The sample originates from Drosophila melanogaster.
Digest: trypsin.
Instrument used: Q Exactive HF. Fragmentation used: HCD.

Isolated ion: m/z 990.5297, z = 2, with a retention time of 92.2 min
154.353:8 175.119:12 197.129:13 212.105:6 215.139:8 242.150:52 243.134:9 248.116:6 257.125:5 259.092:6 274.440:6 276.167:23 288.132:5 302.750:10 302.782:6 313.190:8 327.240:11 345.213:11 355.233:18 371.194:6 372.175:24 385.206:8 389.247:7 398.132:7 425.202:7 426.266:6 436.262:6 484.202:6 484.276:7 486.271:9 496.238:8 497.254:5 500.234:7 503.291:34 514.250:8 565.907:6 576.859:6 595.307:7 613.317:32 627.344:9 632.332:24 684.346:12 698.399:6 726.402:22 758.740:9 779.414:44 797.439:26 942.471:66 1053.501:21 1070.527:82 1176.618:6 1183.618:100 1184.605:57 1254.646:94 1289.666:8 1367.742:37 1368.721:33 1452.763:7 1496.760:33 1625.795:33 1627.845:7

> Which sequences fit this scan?
1. AAVIEELALQYFENLTR: 0.99

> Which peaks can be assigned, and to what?
- y1, 175.119
- y2, 276.167
- y3, 389.247
- y4, 503.291
- y5, 632.332
- y6, 779.414
- y7, 942.471
- y8, 1070.527
- y9, 1183.618
- y10, 1254.646
- y11, 1367.742
- y12, 1496.760
- y13, 1625.795
- b3, 242.150
- b4, 355.233
- b5, 484.276
- b6, 613.317
- b7, 726.402
- b8, 797.439
- y4-NH3, 486.271
- y8-NH3, 1053.501
- b6-H2O, 595.307
- b11-NH3, 1184.605
- a4, 327.240
- int. LT-H2O, 197.129
- int. LT, 215.139
- int. IE, 243.134
- int. EE, 259.092
- int. IEE, 372.175

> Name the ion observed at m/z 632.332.
m/z 632.332 is y5: the last 5 residues (ENLTR), charge 1+.

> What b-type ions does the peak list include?
b3, b4, b5, b6, b7 and b8.

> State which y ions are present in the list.
y1, y2, y3, y4, y5, y6, y7, y8, y9, y10, y11, y12 and y13.

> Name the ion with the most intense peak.
You are looking at y9 at m/z 1183.618, which corresponds to the last 9 residues (LQYFENLTR), charge 1+.